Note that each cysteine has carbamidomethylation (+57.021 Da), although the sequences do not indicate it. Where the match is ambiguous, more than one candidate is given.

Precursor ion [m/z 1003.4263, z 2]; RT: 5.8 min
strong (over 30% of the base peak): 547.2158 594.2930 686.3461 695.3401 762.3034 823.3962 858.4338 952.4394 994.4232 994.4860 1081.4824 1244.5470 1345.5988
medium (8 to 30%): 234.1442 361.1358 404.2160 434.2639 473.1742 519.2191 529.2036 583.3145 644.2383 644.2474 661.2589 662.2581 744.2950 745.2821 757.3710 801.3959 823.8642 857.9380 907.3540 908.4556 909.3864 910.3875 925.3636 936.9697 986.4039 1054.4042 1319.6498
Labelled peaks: 234.1442: y2, 434.2639: y4, 594.2930: y5, 695.3401: y6, 823.3962: y7, 952.4394: y8, 1081.4824: y9, 1244.5470: y10, 1345.5988: y11, 909.3864: y15(2+), 361.1358: b4, 547.2158: b5, 661.2589: b6, 762.3034: b7, 925.3636: b8, 1054.4042: b9, 529.2036: b5-18, 644.2383: b6-17, 744.2950: b7-18, 745.2821: b7-17, 907.3540: b8-18, 519.2191: a5, 994.4232: p-18(2+)
Proposed sequence: STGDWNTYEEQTCSISK (almost certain)
Modifications: only the fixed ones
Molecular formula: C83H124N22O34S
Calculated monoisotopic mass: 2004.8371 Da
Error: +0.5 ppm
Explained intensity: 63%
Backbone bonds with an ion: 12 of 16
Species: Acetivibrio thermocellus
Precursor neutral mass: 2004.838 Da

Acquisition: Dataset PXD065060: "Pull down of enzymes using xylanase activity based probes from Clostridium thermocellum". Sample from Acetivibrio thermocellus DSM 2360. The sample: strain: DSM 2360; material: secretome; medium: MTC medium with cellobiose. Digestion was done with trypsin. Spectra from timsTOF HT.